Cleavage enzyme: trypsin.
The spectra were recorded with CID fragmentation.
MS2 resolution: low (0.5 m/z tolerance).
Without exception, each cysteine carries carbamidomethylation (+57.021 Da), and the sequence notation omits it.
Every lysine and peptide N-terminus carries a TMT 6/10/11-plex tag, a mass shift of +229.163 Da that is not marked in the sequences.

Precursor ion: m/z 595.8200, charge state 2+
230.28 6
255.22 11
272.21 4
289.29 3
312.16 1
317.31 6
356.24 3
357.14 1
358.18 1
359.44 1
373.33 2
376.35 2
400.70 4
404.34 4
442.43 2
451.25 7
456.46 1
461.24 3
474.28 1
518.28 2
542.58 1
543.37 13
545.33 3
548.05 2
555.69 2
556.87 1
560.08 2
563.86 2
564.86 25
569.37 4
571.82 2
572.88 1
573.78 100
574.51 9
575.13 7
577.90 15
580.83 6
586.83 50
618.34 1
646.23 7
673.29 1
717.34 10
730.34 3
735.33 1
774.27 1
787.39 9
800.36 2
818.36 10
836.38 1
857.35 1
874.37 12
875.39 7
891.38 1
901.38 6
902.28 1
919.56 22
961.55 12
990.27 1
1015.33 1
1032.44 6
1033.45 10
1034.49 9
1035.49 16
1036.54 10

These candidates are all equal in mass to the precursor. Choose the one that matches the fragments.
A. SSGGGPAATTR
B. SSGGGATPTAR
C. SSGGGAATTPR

Candidate C: SSGGGAATTPR. Matched b and y ion counts: 9 for A, 11 for B and 17 for C.

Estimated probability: 99%
Matched peaks: y2 272.21 | y5 545.33 | y8 730.34 | y9 787.39 | y10 874.37 | b1 317.31 | b2 404.34 | b3 461.24 | b5 575.13 | b6 646.23 | b7 717.34 | b8 818.36 | b9 919.56 | y3-NH3 356.24 | b8-H2O 800.36 | b9-H2O 901.38 | a1 289.29 | p-H2O++ 586.83 | y10 iso1 875.39 | b9-H2O iso1 902.28